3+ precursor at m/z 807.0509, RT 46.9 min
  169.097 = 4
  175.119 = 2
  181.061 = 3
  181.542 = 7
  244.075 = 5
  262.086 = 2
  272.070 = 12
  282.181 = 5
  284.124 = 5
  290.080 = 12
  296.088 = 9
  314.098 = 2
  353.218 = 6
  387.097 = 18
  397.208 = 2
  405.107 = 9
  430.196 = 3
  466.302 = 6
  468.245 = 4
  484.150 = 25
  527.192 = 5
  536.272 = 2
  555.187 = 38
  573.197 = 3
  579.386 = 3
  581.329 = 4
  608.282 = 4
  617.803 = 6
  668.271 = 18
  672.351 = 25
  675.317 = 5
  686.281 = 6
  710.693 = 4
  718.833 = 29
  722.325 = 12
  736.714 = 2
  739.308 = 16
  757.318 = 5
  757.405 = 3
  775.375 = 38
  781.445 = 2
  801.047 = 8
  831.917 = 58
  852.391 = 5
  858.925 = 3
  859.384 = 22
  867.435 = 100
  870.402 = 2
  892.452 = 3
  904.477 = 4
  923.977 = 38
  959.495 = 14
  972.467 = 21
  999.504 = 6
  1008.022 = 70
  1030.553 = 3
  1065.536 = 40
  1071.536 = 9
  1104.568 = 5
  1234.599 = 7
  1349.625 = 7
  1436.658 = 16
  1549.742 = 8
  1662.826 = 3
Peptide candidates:
  EC[Carbamidomethyl]DPALALLSDYVLHNSNTMR (99%)
Molecular formula: C102H163N29O35S2; Calculated mass: 2418.1308 Da; Error: +0.0 ppm; Share of listed intensity explained: 92%; Bonds covered: 16 of 20; Measured neutral mass: 2418.131 Da; Termini: one end was not made by the enzyme; Order taken from the database: E1-C2, S17-M20
Annotated peaks: y1 +R = 175.119, y5 = 608.282, y6 +N = 722.325, y7 +H = 859.384, y7++ = 430.196, y8 +L = 972.467, y9 +V = 1071.536, y9++ = 536.272, y10 +Y = 1234.599, y10++ = 617.803, y11 +D = 1349.625, y11++ = 675.317, y12 +S = 1436.658, y12++ = 718.833, y13 +L = 1549.742, y13++ = 775.375, y14 +L = 1662.826, y14++ = 831.917, y15++ +A = 867.435, y16++ +L = 923.977, y17++ +A = 959.495, y18++ +P = 1008.022, y18+++ = 672.351, y19++ +D = 1065.536, y19+++ = 710.693, b2 +EC[Carbamidomethyl] = 290.080, b3 +D = 405.107, b5 +PA = 573.197, b6 +L = 686.281, b7 +A = 757.318, b8 +L = 870.402, y15-NH3++ = 858.925, y18-NH3++ = 999.504, b2-H2O = 272.070, b3-H2O = 387.097, b4-H2O = 484.150, b5-H2O = 555.187, b6-H2O = 668.271, b7-H2O = 739.308, b8-H2O = 852.391, a2 = 262.086, prec-H2O+++ = 801.047, internal-PA = 169.097, internal-PAL = 282.181, internal-DPA = 284.124, internal-PALA = 353.218, internal-DPAL = 397.208, internal-PALAL = 466.302, internal-PALALL = 579.386

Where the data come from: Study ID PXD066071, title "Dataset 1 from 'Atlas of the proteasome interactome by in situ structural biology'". The sample analysed here came from Homo sapiens. Conditions of this sample: treatment: in situ SDA crosslinking with UV; fraction: SEC fraction 6. Protease used: trypsin. Acquired on Orbitrap Eclipse.